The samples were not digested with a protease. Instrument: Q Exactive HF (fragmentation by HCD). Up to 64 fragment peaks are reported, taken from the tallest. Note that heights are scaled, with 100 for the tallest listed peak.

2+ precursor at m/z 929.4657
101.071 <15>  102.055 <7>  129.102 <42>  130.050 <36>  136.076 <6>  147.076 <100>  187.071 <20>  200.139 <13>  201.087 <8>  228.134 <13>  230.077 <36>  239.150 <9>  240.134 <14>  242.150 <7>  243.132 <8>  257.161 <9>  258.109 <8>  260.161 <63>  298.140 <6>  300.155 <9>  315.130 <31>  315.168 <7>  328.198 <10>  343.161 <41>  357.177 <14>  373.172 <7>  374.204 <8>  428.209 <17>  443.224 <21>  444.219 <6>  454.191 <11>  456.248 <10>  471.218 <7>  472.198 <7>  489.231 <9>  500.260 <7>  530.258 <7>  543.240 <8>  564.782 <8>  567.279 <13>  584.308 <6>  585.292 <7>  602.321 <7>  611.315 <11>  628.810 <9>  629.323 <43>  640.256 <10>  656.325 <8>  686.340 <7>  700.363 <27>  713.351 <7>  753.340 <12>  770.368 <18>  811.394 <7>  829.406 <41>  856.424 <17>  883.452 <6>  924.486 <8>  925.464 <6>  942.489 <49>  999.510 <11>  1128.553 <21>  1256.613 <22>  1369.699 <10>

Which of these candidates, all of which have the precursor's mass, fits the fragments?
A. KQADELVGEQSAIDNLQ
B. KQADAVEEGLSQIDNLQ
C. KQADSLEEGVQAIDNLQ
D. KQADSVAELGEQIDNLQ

Candidate D.

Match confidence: 0.99
Peaks accounted for:
mz,ion
147.076,y1
260.161,y2
942.489,b9
629.323,b6
343.161,IDN internal
829.406,b8
230.077,DN internal
130.050,y1-NH3
315.130,QAD internal
700.363,b7
1256.613,b12
1128.553,b11
443.224,b4
187.071,AD internal
856.424,b16²⁺
101.071,imm(Q)
357.177,y3-NH3
240.134,b2-NH3
200.139,NL-CO internal
228.134,NL internal
999.510,b10
611.315,b6-H2O
1369.699,b13
328.198,b3
456.248,IDNL internal
300.155,VAE internal
257.161,b2
628.810,b12²⁺
489.231,y4
239.150,b2-H2O
374.204,y3
201.087,AE internal
564.782,b11²⁺
924.486,b9-H2O
243.132,y2-NH3
258.109,EQ internal
471.218,y4-H2O
102.055,imm(E)
500.260,b10²⁺
530.258,b5
602.321,y5
242.150,y2-H2O
373.172,ADSV internal
811.394,b8-H2O
713.351,y6-NH3
585.292,y5-NH3
584.308,y5-H2O
925.464,b9-NH3